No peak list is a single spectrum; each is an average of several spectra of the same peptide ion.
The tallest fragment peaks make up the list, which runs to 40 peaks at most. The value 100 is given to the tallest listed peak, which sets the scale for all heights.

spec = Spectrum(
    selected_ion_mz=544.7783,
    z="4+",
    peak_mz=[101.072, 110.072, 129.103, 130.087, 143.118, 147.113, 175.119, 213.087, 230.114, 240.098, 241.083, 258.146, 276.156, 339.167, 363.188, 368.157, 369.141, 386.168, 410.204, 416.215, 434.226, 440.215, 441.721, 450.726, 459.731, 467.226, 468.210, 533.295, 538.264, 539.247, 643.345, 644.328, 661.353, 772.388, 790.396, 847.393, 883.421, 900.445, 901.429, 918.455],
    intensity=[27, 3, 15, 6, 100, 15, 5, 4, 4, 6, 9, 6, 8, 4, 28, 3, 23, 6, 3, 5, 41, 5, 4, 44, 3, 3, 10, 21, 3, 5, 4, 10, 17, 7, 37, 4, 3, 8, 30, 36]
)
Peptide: TN[Deamidated]EVIDKMRAVQEQVASEK (confidence 90%)
PTMs: deamidation on N2; Matched intensity: 66%; Species: Escherichia coli; Order not fixed by the main ion series: T1-V11
Fragment assignments: 101.072 -> immonium Q; 129.103 -> y1-H2O; 130.087 -> y1-NH3; 147.113 -> y1; 258.146 -> y2-H2O; 276.156 -> y2; 363.188 -> y3; 368.157 -> int(QEQ-H2O); 386.168 -> int(QEQ); 416.215 -> y4-H2O; 434.226 -> y4; 450.726 -> y8-H2O^2; 459.731 -> y8^2; 533.295 -> y5; 643.345 -> y6-H2O; 644.328 -> y6-NH3; 661.353 -> y6; 772.388 -> y7-H2O; 790.396 -> y7; 900.445 -> y8-H2O; 901.429 -> y8-NH3; 918.455 -> y8

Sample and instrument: Species: Escherichia coli. Fragmented by HCD.